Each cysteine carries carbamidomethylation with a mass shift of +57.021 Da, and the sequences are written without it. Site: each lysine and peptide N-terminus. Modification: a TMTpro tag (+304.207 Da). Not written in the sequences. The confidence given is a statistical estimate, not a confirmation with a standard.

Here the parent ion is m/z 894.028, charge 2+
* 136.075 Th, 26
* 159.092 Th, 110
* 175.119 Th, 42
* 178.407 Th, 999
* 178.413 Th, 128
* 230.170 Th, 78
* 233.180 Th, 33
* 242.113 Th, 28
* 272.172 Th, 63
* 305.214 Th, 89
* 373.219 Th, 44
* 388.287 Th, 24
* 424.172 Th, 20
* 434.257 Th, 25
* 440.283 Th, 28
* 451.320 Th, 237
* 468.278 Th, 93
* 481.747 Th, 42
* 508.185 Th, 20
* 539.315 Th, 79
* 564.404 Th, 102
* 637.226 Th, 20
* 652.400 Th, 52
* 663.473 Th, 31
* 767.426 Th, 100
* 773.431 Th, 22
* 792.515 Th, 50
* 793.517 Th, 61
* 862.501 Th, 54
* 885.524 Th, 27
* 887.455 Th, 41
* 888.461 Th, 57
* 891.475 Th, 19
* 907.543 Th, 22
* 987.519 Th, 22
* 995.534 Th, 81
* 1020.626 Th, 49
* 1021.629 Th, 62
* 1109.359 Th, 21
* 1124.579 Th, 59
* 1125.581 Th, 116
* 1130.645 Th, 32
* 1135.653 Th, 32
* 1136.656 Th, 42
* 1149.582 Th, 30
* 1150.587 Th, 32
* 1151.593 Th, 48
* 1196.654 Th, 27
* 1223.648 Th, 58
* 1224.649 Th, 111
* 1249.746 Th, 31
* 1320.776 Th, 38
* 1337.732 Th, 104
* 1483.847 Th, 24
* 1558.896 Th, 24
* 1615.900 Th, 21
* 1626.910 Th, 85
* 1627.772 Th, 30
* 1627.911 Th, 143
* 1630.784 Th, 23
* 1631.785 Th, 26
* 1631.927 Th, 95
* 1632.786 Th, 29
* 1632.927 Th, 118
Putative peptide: YALDLDEVIK
P(correct): 99%
Calculated monoisotopic mass: 1786.0373 Da; Intensity explained: 30%; Backbone bonds with an ion: 9 of 9; From protein: Aldehyde dehydrogenase X, mitochondrial (ALDH1B1, P30837); Protein's organism: Homo sapiens; Precursor neutral mass: 1786.041 Da; Cleavage: one end was not made by the enzyme; Order taken from the database: none
Ion assignments: imm Y 136.075, tag ion 305.214, a1 440.283, y1 451.320, b1 468.278, b2 539.315, y2 564.404, b3 652.400, y3 663.473, b4 767.426, y4 792.515, b5-H2O 862.501, y5 907.543, b6 995.534, y6 1020.626, y6 iso1 1021.629, b7 1124.579, y7 1135.653, y7 iso1 1136.656, b8 1223.648

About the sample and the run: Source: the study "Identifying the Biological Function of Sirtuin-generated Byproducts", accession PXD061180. Source species: Homo sapiens. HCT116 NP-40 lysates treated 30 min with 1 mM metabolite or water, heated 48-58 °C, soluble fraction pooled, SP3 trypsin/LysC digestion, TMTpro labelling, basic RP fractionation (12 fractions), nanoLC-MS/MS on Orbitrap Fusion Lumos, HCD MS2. Sample conditions: strain: HCT116; material: cell lysate; extract: soluble fraction after 48-58 °C heat gradient; multiplexed treatments: water control, O-acetyl-ADP-ribose, ADP-ribose, nicotinamide, NAD, AMP (1 mM each). The proteins were cleaved with trypsin. Fragmentation: HCD; instrument: Orbitrap Fusion Lumos.